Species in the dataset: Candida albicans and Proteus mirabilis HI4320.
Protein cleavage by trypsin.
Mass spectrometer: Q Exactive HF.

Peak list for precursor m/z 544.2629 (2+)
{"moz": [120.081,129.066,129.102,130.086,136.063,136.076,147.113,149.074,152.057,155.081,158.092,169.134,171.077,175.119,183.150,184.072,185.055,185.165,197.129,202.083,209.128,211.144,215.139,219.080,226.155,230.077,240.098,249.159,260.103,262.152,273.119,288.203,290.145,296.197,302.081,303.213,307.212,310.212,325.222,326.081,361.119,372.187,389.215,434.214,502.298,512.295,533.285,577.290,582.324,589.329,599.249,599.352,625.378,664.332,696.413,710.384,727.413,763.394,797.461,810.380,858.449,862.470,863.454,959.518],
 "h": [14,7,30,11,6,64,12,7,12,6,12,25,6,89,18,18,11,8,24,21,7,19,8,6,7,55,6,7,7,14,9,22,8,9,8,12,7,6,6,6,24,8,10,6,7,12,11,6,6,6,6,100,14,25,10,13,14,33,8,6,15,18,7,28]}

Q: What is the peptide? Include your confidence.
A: NDMQPIVDR, probability 0.99

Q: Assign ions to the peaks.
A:
y5: 599.35
y1: 175.12
b2: 230.08
b3: 361.12
a2: 202.08
y7: 858.45
y6: 727.41
y6-NH3: 710.38
y1-NH3: 158.09
y3: 389.22
y2-NH3: 273.12
y3-NH3: 372.19
y2: 290.15
y4: 502.30
y5-NH3: 582.32
int(PIV): 310.21

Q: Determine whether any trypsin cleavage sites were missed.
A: No site was missed.

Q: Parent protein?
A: Small ribosomal subunit protein bS20 (rpsT, B4F2T3, Proteus mirabilis), residues 52 to 60.

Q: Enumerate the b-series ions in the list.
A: b2 and b3.